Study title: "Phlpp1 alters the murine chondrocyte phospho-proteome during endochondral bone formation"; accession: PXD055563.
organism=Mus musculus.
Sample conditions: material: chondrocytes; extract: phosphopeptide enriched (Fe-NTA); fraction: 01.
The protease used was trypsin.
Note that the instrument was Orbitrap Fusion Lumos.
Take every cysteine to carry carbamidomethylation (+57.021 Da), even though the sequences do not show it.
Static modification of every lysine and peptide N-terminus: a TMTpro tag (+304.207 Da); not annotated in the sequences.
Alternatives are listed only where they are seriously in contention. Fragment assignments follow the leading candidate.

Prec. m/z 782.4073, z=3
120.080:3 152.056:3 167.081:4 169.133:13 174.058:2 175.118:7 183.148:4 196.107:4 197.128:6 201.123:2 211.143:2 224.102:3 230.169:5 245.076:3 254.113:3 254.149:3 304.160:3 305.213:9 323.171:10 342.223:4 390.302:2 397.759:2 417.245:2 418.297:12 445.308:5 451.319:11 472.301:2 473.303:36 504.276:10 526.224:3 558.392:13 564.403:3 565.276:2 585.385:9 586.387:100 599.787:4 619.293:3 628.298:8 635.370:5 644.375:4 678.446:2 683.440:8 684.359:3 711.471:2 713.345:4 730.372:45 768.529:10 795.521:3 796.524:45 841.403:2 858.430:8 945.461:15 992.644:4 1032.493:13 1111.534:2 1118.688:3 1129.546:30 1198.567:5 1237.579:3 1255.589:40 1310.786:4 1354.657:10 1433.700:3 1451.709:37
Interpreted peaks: 175.12: y1 +R, 304.16: y2 +E, 417.25: y3 +L, 504.28: y4 +S, 730.37: y6 +PE, 858.43: y7 +Q, 945.46: y8 +S, 1032.49: y9 +S, 1129.55: y10 +P, 565.28: y10++, 473.30: b2 +PA, 586.39: b3 +L, 683.44: b4 +P, 796.52: b5 +L, 992.64: b7 +PV, 713.35: y6-NH3, 841.40: y7-NH3, 1111.53: y10-H2O, 1198.57: y11-H3PO4, 599.79: y11-H3PO4++, 1255.59: y12-H3PO4, 628.30: y12-H3PO4++, 1354.66: y13-H3PO4, 1451.71: y14-H3PO4, 1118.69: b9-H3PO4, 445.31: a2, 558.39: a3, 768.53: a5, 169.13: int PV-CO, 183.15: int LP-CO, 197.13: int PV, 201.12: int SL, 211.14: int LP, 254.15: int PVG, 305.21: intact tag
Best candidate: PALPLPVGS(ph)PSSQPESLER [0.99]
Molecular formula: C94[13C]7H167N24[15N]2O35P | Theoretical neutral mass: 2344.2000 Da | Mass error: +0.0 ppm | Bond coverage: 14 of 18 | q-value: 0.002 | Source protein: 2-(3-amino-3-carboxypropyl)histidine synthase subunit 2 (Dph2, Q9CR25) | Species: Mus musculus | Neutral mass: 2344.200 Da